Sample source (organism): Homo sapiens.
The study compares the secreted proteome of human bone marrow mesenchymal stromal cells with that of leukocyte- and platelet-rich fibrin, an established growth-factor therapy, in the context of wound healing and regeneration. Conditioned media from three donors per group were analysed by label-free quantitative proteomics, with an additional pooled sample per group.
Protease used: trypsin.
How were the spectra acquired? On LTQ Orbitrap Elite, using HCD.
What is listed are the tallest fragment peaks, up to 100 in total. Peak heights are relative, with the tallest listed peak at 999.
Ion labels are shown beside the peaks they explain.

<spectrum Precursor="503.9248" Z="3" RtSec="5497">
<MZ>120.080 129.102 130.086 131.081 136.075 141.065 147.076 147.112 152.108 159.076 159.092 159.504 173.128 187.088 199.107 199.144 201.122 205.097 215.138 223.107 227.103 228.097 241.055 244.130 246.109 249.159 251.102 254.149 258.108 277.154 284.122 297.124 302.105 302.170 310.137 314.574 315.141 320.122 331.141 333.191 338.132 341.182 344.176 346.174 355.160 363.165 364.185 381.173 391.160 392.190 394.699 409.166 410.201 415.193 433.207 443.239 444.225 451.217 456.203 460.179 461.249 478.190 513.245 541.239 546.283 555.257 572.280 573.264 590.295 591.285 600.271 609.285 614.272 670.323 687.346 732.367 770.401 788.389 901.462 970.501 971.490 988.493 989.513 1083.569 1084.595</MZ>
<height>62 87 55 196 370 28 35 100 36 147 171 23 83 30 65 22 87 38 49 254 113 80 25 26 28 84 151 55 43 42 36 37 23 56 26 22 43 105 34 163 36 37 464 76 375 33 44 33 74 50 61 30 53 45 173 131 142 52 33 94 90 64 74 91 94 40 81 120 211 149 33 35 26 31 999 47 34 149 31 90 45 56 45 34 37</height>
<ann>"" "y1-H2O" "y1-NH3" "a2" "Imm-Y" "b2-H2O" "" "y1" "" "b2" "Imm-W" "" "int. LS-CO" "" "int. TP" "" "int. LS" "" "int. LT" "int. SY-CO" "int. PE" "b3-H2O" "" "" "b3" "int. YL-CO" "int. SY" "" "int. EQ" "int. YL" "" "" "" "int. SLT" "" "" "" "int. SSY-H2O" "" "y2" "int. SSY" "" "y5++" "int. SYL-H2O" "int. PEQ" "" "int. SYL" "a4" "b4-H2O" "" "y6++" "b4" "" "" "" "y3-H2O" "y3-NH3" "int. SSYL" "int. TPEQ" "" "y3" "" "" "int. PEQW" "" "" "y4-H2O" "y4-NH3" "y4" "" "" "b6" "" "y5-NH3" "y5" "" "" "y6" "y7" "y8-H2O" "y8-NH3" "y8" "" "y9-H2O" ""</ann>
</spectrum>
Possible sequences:
#1 ASSYLSLTPEQWK 0.99
Modifications: none
Chemical formula: C69H104N16O22
Explained intensity: 78%
Cleavages seen: 11 of 12
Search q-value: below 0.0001